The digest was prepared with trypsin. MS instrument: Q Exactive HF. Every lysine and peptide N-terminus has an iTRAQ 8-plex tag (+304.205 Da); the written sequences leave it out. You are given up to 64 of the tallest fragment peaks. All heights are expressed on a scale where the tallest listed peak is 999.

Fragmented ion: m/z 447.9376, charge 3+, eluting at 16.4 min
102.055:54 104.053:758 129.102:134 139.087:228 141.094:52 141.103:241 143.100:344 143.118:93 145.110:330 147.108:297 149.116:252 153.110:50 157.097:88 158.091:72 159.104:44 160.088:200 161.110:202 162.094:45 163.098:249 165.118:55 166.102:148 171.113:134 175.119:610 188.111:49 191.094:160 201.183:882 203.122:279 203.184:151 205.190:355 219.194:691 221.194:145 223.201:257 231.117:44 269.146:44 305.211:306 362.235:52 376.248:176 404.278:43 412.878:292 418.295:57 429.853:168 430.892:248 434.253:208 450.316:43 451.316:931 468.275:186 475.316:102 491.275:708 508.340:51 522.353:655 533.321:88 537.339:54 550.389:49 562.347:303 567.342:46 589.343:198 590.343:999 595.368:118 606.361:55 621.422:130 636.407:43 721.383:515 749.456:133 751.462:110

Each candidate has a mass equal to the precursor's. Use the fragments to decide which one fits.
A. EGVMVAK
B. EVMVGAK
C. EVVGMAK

A fits best. Matched b and y fragment ions: 7 for A, 4 for B and 4 for C.

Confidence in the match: confident, 99%
What each peak is:
102.055,immonium E
104.053,immonium M
305.211,tag ion
434.253,b1+
451.316,y1+
491.275,b2+
522.353,y2+
562.347,a3+
590.343,b3+
621.422,y3+
721.383,b4+